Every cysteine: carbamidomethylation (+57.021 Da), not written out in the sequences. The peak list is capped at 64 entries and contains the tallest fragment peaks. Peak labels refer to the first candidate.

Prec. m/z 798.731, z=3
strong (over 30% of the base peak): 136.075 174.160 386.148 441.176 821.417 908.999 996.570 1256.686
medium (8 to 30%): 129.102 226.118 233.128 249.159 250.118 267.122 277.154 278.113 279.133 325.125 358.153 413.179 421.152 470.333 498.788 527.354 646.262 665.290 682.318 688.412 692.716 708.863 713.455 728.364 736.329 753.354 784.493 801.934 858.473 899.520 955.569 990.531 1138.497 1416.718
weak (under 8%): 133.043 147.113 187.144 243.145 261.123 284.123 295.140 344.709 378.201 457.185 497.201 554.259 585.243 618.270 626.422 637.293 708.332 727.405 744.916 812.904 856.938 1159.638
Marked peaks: 147.113: y1, 187.144: y3^2, 470.333: y4, 527.354: y5, 626.422: y6, 713.455: y7, 784.493: y8, 899.520: y9, 996.570: y10, 498.788: y10^2, 1159.638: y11, 1256.686: y12, 1416.718: y13, 708.863: y13^2, 821.417: y15^2, 856.938: y16^2, 278.113: b2, 441.176: b3, 554.259: b4, 682.318: b6, 753.354: b7, 1138.497: b10, 129.102: y1-18, 812.904: y15-17^2, 665.290: b6-17, 736.329: b7-17, 250.118: a2, 413.179: a3, 226.118: int(PQ), 233.128: int(PY-28), 249.159: int(YL-28), 261.123: int(PY), 277.154: int(YL), 284.123: int(PDA), 386.148: int(PQC), 421.152: int(CPY), 457.185: int(APQC), 646.262: int(PQCPY), 133.043: imm C(cam), 136.075: imm Y
Ranking: {"NYYLGAAPQCPYPDASVGPLLK": "secure, 99%"}
PTMs: only the fixed ones | Explained intensity: 71% | Bond coverage: 17 of 21 | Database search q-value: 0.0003 | Neutral mass: 2393.171 Da | Residues the ladder does not order: N1-Y2, G5-A6, P8-Q9

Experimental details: The sample was sourced from Candida albicans. The sample: strain: SC5314; material: biofilm-derived extracellular vesicles; medium: RPMI 1640 with HEPES; time: 48 h biofilm growth. The protein sample was treated with trypsin for digestion. The experiment used Q Exactive HF as its mass spectrometer.